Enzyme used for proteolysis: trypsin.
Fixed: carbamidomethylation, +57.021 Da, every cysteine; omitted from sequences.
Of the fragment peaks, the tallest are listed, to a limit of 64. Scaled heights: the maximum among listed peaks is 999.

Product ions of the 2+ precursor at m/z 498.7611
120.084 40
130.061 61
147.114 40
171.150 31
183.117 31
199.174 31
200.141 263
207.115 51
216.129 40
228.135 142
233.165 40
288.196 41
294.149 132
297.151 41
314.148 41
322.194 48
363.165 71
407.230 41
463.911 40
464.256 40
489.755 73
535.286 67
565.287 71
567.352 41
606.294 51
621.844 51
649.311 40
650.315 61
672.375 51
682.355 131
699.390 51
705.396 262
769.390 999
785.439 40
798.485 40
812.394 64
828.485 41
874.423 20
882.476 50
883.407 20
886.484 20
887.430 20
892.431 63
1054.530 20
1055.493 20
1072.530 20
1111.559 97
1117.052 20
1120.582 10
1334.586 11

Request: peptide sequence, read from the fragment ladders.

Charge 2+ and m/z 498.7611 put the neutral mass of the precursor at 995.508 Da.

y ladder (C-terminus first), start = water + proton (19.018):
y1 147.114: +128.096 = K
y2 294.149: +147.035 = M(+15.99)
y3 407.230: +113.081 = L/I
y4 535.286: +128.056 = Q
y5 682.355: +147.069 = F
y6 769.390: +87.035 = S
y7 882.476: +113.086 = L/I
From the final y ion to the full peptide (MH+): 114.04 = N

We match the spectrum to NISFQIM[+15.9949]K, calculated mass 995.511 Da. The steps do not tell L from I, so the letters chosen there are not shown by the ladders.

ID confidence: 99%
Identified fragments:
| m/z | ion |
|---|---|
| 769.390 | y6 |
| 200.141 | a2 |
| 705.396 | y6-CH4SO |
| 228.135 | b2 |
| 294.149 | y2 |
| 682.355 | y5 |
| 489.755 | precursor-H2O++ |
| 363.165 | int. SFQ |
| 535.286 | y4 |
| 882.476 | y7 |
| 297.151 | b3-H2O |
| 407.230 | y3 |
| 120.084 | imm. F |
| 147.114 | y1 |